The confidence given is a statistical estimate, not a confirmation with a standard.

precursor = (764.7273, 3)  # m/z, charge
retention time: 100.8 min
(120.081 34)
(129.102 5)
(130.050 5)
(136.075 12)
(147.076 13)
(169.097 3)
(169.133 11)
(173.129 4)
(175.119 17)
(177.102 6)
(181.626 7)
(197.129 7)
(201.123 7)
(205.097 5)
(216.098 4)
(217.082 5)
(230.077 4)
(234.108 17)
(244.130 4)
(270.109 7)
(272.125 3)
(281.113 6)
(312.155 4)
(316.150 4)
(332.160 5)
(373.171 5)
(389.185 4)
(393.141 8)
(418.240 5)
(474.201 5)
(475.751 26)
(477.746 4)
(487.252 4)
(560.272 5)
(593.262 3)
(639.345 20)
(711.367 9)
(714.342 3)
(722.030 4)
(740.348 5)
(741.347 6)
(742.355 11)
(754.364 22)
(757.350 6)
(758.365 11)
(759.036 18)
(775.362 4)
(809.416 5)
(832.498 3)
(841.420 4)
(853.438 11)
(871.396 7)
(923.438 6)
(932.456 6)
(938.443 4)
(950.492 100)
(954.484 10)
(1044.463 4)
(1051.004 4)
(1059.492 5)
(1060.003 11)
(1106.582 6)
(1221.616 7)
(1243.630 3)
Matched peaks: 175.12: y1, 639.35: y5, 754.36: y6, 853.44: y7, 950.49: y8, 475.75: y8^2, 1106.58: y10, 1221.62: y11, 711.37: y13^2, 201.12: b2, 758.37: b8, 740.35: b8-H2O, 741.35: b8-NH3, 954.48: b10-H2O, 173.13: a2, 169.13: int(VP-CO), 197.13: int(VP), 217.08: int(ES), 244.13: int(SGV), 272.13: int(VDG), 312.16: int(PVD), 316.15: int(VES), 373.17: int(SGVE), 136.08: immonium Y
Candidate: ISGVESNALTVDGVPVDSYLTR
Confidence: 99%
Runners-up: none in contention
Molecular formula: C99H162N26O36
Monoisotopic mass: 2291.1645 Da
Explained intensity: 55%
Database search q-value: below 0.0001
Source protein: V-type proton ATPase subunit C (VHA-C, Q9SDS7)
Position in protein: 83-104
Species: Arabidopsis thaliana
Precursor neutral mass: 2291.160 Da
Stretches of unproven order: I1-S2, G3-A8, T10-V11, G13-V14, S18-T21

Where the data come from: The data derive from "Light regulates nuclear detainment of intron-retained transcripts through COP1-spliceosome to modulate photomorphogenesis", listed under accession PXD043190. Species: Arabidopsis thaliana. Conditions of this sample: genotype: DCS2 overexpression (YFP tag); treatment: immunoprecipitation bait DCS2 (YFP tag). For digestion, trypsin was used. MS/MS on Orbitrap Fusion, fragmentation by HCD.